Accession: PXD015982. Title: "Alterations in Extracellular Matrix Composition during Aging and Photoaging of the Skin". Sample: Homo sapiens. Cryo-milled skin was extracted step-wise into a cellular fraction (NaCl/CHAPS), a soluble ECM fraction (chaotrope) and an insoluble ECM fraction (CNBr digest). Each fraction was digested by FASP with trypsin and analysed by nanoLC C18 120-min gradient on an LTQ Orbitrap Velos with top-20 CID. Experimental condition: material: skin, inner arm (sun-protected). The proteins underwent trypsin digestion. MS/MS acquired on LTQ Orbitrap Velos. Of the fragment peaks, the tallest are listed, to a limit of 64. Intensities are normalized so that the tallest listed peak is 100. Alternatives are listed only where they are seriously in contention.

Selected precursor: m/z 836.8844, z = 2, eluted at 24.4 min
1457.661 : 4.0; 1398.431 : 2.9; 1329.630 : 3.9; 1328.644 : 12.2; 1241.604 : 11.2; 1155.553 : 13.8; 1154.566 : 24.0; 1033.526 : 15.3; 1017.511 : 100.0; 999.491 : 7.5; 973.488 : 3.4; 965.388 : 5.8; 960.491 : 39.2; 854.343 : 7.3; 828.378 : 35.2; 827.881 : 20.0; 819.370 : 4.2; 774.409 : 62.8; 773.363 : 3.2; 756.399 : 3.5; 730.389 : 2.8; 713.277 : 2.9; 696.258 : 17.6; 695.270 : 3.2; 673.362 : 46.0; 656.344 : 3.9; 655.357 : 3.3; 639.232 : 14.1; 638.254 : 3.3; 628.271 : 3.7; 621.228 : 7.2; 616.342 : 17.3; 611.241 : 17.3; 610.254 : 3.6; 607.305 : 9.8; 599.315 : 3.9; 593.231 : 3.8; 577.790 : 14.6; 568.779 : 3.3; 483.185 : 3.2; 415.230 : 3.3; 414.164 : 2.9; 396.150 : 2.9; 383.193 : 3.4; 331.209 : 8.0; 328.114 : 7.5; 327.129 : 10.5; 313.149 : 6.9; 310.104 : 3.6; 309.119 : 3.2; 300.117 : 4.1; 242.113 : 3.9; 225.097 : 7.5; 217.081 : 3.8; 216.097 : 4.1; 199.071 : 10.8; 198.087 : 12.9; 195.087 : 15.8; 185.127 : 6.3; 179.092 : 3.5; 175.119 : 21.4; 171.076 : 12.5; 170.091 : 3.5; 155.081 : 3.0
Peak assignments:
internal-GP: 155.081
y1: 175.119
internal-HG: 195.087
b2-H2O: 198.087
b2-NH3: 199.071
b2: 216.097
internal-SE: 217.081
internal-SH: 225.097
internal-GPS: 242.113
b3-H2O: 327.129
b3-NH3: 328.114
y3: 331.209
b4-H2O: 414.164
y4-NH3: 415.230
y11-H2O^2: 568.779
y11^2: 577.790
y6-NH3: 599.315
y6: 616.342
b6-H2O: 638.254
b6-NH3: 639.232
y7-H2O: 655.357
y7: 673.362
b7-H2O: 695.270
b7-NH3: 696.258
b7: 713.277
y8-H2O: 756.399
y8: 774.409
precursor-H2O^2: 827.881
precursor-NH3^2: 828.378
y9: 960.491
y10-H2O: 999.491
y10: 1017.511
y11: 1154.566
y12: 1241.604
y13: 1328.644
y14: 1457.661
Interpretation: QSESSHGWTGPSTGVR (very high)
Mods: none
Elemental formula: C69H105N23O26
Calculated monoisotopic mass: 1671.7601 Da
Error: -3.5 ppm
Matched intensity: 77%
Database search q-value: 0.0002
From protein: Filaggrin (FLG, P20930)
Organism: Homo sapiens
Observed mass: 1671.754 Da